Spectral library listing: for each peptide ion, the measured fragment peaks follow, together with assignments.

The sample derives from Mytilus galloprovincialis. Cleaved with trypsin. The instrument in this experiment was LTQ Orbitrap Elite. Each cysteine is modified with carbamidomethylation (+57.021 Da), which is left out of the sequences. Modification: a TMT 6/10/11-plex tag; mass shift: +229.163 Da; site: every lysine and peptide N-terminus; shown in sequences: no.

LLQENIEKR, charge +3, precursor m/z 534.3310
#1 101.070 (int. 3) Imm-Q
#2 102.055 (int. 7) Imm-E
#3 110.072 (int. 32)
#4 132.142 (int. 3)
#5 157.133 (int. 4)
#6 175.119 (int. 24) y1
#7 188.160 (int. 5)
#8 230.171 (int. 58) intact tag
#9 253.243 (int. 73)
#10 255.248 (int. 5)
#11 255.262 (int. 70)
#12 261.270 (int. 100)
#13 315.260 (int. 11) a1
#14 342.252 (int. 3)
#15 343.255 (int. 14) b1
#16 351.313 (int. 5)
#17 376.277 (int. 4)
#18 445.768 (int. 6)
#19 456.339 (int. 26) b2
#20 487.308 (int. 5)
#21 515.305 (int. 13)
#22 515.351 (int. 5) y2-NH3
#23 584.399 (int. 17) b3
#24 586.377 (int. 7)
#25 601.390 (int. 3)
#26 614.375 (int. 28)
#27 618.403 (int. 3)
#28 639.765 (int. 3)
#29 644.399 (int. 9) y3-NH3
#30 672.369 (int. 16)
#31 713.444 (int. 18) b4
#32 722.432 (int. 5)
#33 736.364 (int. 5)
#34 747.444 (int. 4)
#35 757.478 (int. 5) y4-NH3
#36 785.452 (int. 11)
#37 799.486 (int. 4) a5
#38 827.485 (int. 12) b5
#39 844.933 (int. 3)
#40 911.461 (int. 3)
#41 940.565 (int. 4) b6
#42 1000.562 (int. 6) y6-NH3
#43 1017.586 (int. 4) y6
#44 1069.605 (int. 8) b7
#45 1101.606 (int. 10)
#46 1103.614 (int. 3)
#47 1145.650 (int. 11) y7
#48 1182.629 (int. 4)
#49 1216.736 (int. 3)
#50 1257.708 (int. 4)
#51 1259.723 (int. 4)
#52 1267.702 (int. 6)
#53 1269.689 (int. 5)
#54 1270.721 (int. 6)
#55 1284.724 (int. 21)
#56 1286.719 (int. 16)
#57 1288.715 (int. 17)
#58 1289.735 (int. 6)
#59 1290.737 (int. 20)
#60 1292.767 (int. 4)
#61 1321.721 (int. 3)
#62 1338.373 (int. 4)
#63 1415.857 (int. 4)
#64 1440.410 (int. 4)
Assignment confidence: almost certain

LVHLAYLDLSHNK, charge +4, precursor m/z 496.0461
#1 110.071 (int. 100) Imm-H
#2 120.081 (int. 9)
#3 136.076 (int. 19) Imm-Y
#4 140.143 (int. 2)
#5 185.128 (int. 2) int(LA)
#6 197.104 (int. 3) int(SH-CO)
#7 201.124 (int. 3) int(LS)
#8 207.113 (int. 11) int(AY-CO)
#9 225.098 (int. 2) int(SH)
#10 229.119 (int. 3) int(LD)
#11 230.170 (int. 23) intact tag
#12 235.108 (int. 6) int(AY)
#13 248.181 (int. 3)
#14 249.160 (int. 4)
#15 253.242 (int. 15)
#16 257.255 (int. 15)
#17 259.274 (int. 19)
#18 261.269 (int. 21)
#19 284.167 (int. 2)
#20 315.259 (int. 5) a1
#21 342.270 (int. 2)
#22 343.254 (int. 26) b1
#23 348.191 (int. 3) int(LAY)
#24 358.228 (int. 2)
#25 374.614 (int. 2)
#26 376.276 (int. 22) y1
#27 392.181 (int. 7) int(YLD)
#28 414.328 (int. 7) a2
#29 442.323 (int. 62) b2
#30 460.846 (int. 2)
#31 463.219 (int. 3) int(AYLD)
#32 473.292 (int. 4) y2-NH3
#33 474.124 (int. 2)
#34 490.319 (int. 33) y2
#35 515.570 (int. 2)
#36 547.343 (int. 3)
#37 547.814 (int. 2)
#38 551.387 (int. 7) a3
#39 579.381 (int. 37) b3
#40 590.453 (int. 2)
#41 601.839 (int. 2)
#42 627.378 (int. 15) y3
#43 649.044 (int. 2)
#44 692.465 (int. 5) b4
#45 714.408 (int. 9) y4
#46 741.417 (int. 2)
#47 763.502 (int. 4) b5
#48 773.659 (int. 2)
#49 803.069 (int. 2)
#50 807.548 (int. 2)
#51 926.568 (int. 2) b6
#52 942.518 (int. 12) y6
#53 1009.944 (int. 2)
#54 1069.381 (int. 2)
#55 1230.158 (int. 2)
#56 1471.164 (int. 3)
#57 1628.171 (int. 3)
#58 1692.171 (int. 2)
#59 1742.682 (int. 3)
#60 1747.135 (int. 3)
#61 1758.562 (int. 2)
#62 1811.545 (int. 3)
#63 1813.912 (int. 3)
#64 1870.404 (int. 3)
Assignment confidence: almost certain

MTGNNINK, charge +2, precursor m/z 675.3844
#1 110.071 (int. 10)
#2 143.883 (int. 4)
#3 175.326 (int. 4)
#4 186.153 (int. 5)
#5 188.160 (int. 6)
#6 189.982 (int. 3)
#7 192.417 (int. 3)
#8 198.863 (int. 3)
#9 230.170 (int. 76) intact tag
#10 243.203 (int. 3)
#11 247.816 (int. 4)
#12 253.241 (int. 87)
#13 255.261 (int. 81)
#14 259.275 (int. 100)
#15 297.227 (int. 4)
#16 333.216 (int. 9) a1
#17 349.918 (int. 5)
#18 361.162 (int. 4)
#19 361.211 (int. 17) b1
#20 376.276 (int. 10) y1
#21 396.867 (int. 4)
#22 427.300 (int. 3)
#23 429.089 (int. 4)
#24 462.259 (int. 7) b2
#25 464.967 (int. 4)
#26 465.812 (int. 4)
#27 479.104 (int. 4)
#28 483.425 (int. 4)
#29 490.319 (int. 13) y2
#30 515.264 (int. 4)
#31 569.565 (int. 4)
#32 583.833 (int. 4)
#33 603.398 (int. 5) y3
#34 607.326 (int. 4)
#35 618.349 (int. 4)
#36 620.128 (int. 5)
#37 633.323 (int. 11) b4
#38 650.697 (int. 5)
#39 717.447 (int. 8) y4
#40 719.369 (int. 11) a5
#41 747.366 (int. 26) b5
#42 796.721 (int. 5)
#43 831.493 (int. 5) y5
#44 832.454 (int. 14)
#45 888.508 (int. 14) y6
#46 913.389 (int. 5)
#47 916.541 (int. 5)
#48 916.623 (int. 5)
#49 945.563 (int. 5)
#50 975.471 (int. 10)
#51 989.555 (int. 11) y7
#52 992.503 (int. 10)
#53 1087.394 (int. 6)
#54 1120.591 (int. 10)
#55 1143.099 (int. 8)
#56 1174.603 (int. 15)
#57 1177.619 (int. 16)
#58 1191.628 (int. 18)
#59 1192.636 (int. 81)
#60 1194.641 (int. 21)
#61 1196.630 (int. 7)
#62 1235.360 (int. 6)
#63 1258.397 (int. 7)
#64 1261.192 (int. 6)
Assignment confidence: almost certain

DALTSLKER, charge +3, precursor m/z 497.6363
#1 110.071 (int. 15)
#2 112.087 (int. 3) Imm-R-NH3
#3 120.080 (int. 10)
#4 136.075 (int. 4)
#5 157.133 (int. 2)
#6 158.092 (int. 4) y1-NH3
#7 175.119 (int. 29) y1
#8 188.159 (int. 3)
#9 230.170 (int. 29) intact tag
#10 253.241 (int. 48)
#11 257.255 (int. 60)
#12 259.261 (int. 5)
#13 259.274 (int. 100)
#14 345.197 (int. 6) b1
#15 386.261 (int. 7)
#16 416.234 (int. 13) b2
#17 489.362 (int. 3)
#18 501.317 (int. 2) a3
#19 507.314 (int. 4)
#20 529.318 (int. 15) b3
#21 558.381 (int. 3) int(SLK)
#22 570.931 (int. 3)
#23 586.340 (int. 3)
#24 612.353 (int. 3) b4-H2O
#25 617.250 (int. 3)
#26 630.365 (int. 8) b4
#27 644.391 (int. 7) y3-NH3
#28 662.371 (int. 2)
#29 667.890 (int. 3)
#30 699.388 (int. 3) b5-H2O
#31 700.626 (int. 2)
#32 714.746 (int. 3)
#33 717.393 (int. 6) b5
#34 752.823 (int. 3)
#35 757.474 (int. 3) y4-NH3
#36 758.268 (int. 2)
#37 777.432 (int. 4)
#38 789.229 (int. 2)
#39 790.170 (int. 2)
#40 805.452 (int. 3)
#41 822.752 (int. 2)
#42 830.474 (int. 4) b6
#43 834.453 (int. 6)
#44 836.441 (int. 4)
#45 837.457 (int. 3)
#46 861.527 (int. 7) y5
#47 895.953 (int. 2)
#48 896.032 (int. 2)
#49 945.555 (int. 4) y6-NH3
#50 962.581 (int. 8) y6
#51 989.573 (int. 14)
#52 1061.701 (int. 3)
#53 1140.408 (int. 3)
#54 1159.611 (int. 5)
#55 1161.616 (int. 5)
#56 1167.920 (int. 3)
#57 1174.639 (int. 7)
#58 1176.637 (int. 34)
#59 1178.634 (int. 10)
#60 1180.651 (int. 7)
#61 1362.114 (int. 3)
#62 1369.001 (int. 3)
#63 1378.879 (int. 3)
#64 1444.336 (int. 3)
Assignment confidence: almost certain

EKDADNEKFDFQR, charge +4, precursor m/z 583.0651
#1 102.055 (int. 3) Imm-E
#2 110.071 (int. 6)
#3 112.087 (int. 3) Imm-R-NH3
#4 116.071 (int. 3)
#5 120.081 (int. 12) Imm-F
#6 132.141 (int. 4)
#7 136.076 (int. 4)
#8 158.092 (int. 3) y1-NH3
#9 175.119 (int. 22) y1
#10 188.160 (int. 5)
#11 230.170 (int. 36) intact tag
#12 251.247 (int. 81)
#13 255.261 (int. 85)
#14 261.269 (int. 100)
#15 286.151 (int. 4) y2-NH3
#16 313.245 (int. 3)
#17 331.218 (int. 5) a1
#18 351.311 (int. 3)
#19 352.198 (int. 5)
#20 359.212 (int. 4) b1
#21 369.224 (int. 4)
#22 376.276 (int. 5)
#23 402.255 (int. 4)
#24 450.246 (int. 35) y3
#25 459.242 (int. 3)
#26 475.344 (int. 3)
#27 482.308 (int. 13)
#28 501.323 (int. 3)
#29 565.273 (int. 5) y4
#30 590.372 (int. 4)
#31 645.320 (int. 3)
#32 666.355 (int. 4)
#33 674.375 (int. 6)
#34 685.371 (int. 17)
#35 712.341 (int. 6) y5
#36 759.363 (int. 7)
#37 798.455 (int. 3)
#38 831.496 (int. 8) b3
#39 859.429 (int. 6)
#40 861.440 (int. 4)
#41 863.446 (int. 11)
#42 937.501 (int. 3)
#43 999.486 (int. 4)
#44 1009.001 (int. 15)
#45 1010.504 (int. 7)
#46 1017.560 (int. 13) b5
#47 1049.509 (int. 3)
#48 1155.556 (int. 7)
#49 1260.648 (int. 3) b7
#50 1277.661 (int. 4)
#51 1312.685 (int. 8) y8
#52 1341.633 (int. 5)
#53 1564.748 (int. 4)
#54 1722.871 (int. 13)
#55 1857.841 (int. 4)
#56 1880.006 (int. 7) b10
#57 1944.955 (int. 4)
#58 1998.967 (int. 11)
#59 2001.975 (int. 6)
#60 2012.983 (int. 11)
#61 2014.965 (int. 16)
#62 2016.997 (int. 6)
#63 2171.104 (int. 7)
#64 2173.104 (int. 15)
Assignment confidence: almost certain

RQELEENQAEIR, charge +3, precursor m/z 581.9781
#1 102.054 (int. 42) Imm-E
#2 110.072 (int. 19)
#3 116.070 (int. 14)
#4 141.102 (int. 20)
#5 158.093 (int. 31) y1-NH3
#6 175.119 (int. 77) y1
#7 183.113 (int. 14)
#8 200.140 (int. 21)
#9 201.053 (int. 15)
#10 230.170 (int. 50) intact tag
#11 241.081 (int. 20)
#12 245.181 (int. 20)
#13 251.248 (int. 100)
#14 255.261 (int. 80)
#15 257.255 (int. 92)
#16 259.275 (int. 99)
#17 271.176 (int. 18) y2-NH3
#18 288.203 (int. 68) y2
#19 355.493 (int. 14)
#20 359.288 (int. 14)
#21 376.276 (int. 66)
#22 384.254 (int. 14)
#23 421.476 (int. 14)
#24 444.211 (int. 17)
#25 488.282 (int. 18) y4
#26 489.359 (int. 46)
#27 497.303 (int. 22) b2-NH3
#28 498.864 (int. 14)
#29 567.357 (int. 16)
#30 570.849 (int. 16)
#31 585.296 (int. 16)
#32 588.427 (int. 24)
#33 599.365 (int. 16)
#34 616.342 (int. 27) y5
#35 616.807 (int. 14)
#36 626.345 (int. 59) b3-NH3
#37 643.368 (int. 18) b3
#38 644.372 (int. 42)
#39 677.958 (int. 16)
#40 701.323 (int. 22)
#41 718.598 (int. 18)
#42 730.384 (int. 61) y6
#43 732.194 (int. 17)
#44 739.426 (int. 29) b4-NH3
#45 832.576 (int. 19)
#46 859.423 (int. 39) y7
#47 868.475 (int. 40) b5-NH3
#48 871.685 (int. 18)
#49 925.680 (int. 19)
#50 960.125 (int. 18)
#51 988.470 (int. 39) y8
#52 1080.416 (int. 21)
#53 1282.585 (int. 23)
#54 1290.380 (int. 28)
#55 1358.663 (int. 20) y11
#56 1380.670 (int. 23)
#57 1413.632 (int. 23)
#58 1417.528 (int. 21)
#59 1475.562 (int. 24)
#60 1510.912 (int. 23)
#61 1533.760 (int. 32)
#62 1575.967 (int. 25)
#63 1615.972 (int. 31)
#64 1624.149 (int. 27)
Assignment confidence: almost certain